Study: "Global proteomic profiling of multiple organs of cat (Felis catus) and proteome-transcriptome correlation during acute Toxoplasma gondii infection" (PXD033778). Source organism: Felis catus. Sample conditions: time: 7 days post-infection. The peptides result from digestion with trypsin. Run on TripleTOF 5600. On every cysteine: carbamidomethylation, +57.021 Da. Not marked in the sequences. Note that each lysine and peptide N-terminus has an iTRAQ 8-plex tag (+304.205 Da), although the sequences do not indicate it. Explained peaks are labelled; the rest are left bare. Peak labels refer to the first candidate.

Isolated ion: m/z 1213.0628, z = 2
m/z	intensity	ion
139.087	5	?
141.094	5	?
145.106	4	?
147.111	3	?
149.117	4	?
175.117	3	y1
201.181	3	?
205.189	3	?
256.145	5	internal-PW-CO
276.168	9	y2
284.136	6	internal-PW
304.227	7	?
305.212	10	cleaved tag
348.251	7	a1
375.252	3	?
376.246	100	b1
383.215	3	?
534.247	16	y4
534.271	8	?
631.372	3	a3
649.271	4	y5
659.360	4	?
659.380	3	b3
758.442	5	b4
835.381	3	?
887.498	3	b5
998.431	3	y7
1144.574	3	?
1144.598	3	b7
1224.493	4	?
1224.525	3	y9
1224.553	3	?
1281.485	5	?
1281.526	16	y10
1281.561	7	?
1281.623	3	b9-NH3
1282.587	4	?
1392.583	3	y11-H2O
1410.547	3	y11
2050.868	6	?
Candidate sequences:
1) APWVEQEGPEYWDEETR [very high, 99%]
PTMs: only the fixed ones
Formula: C102[13C]7H153N26[15N]O36
Intensity explained: 71%
Bonds covered: 12 of 16
From protein: MHC class I antigen (FLA-I, C6ZK67)
Position in protein: 73-89
Taxon: Felis catus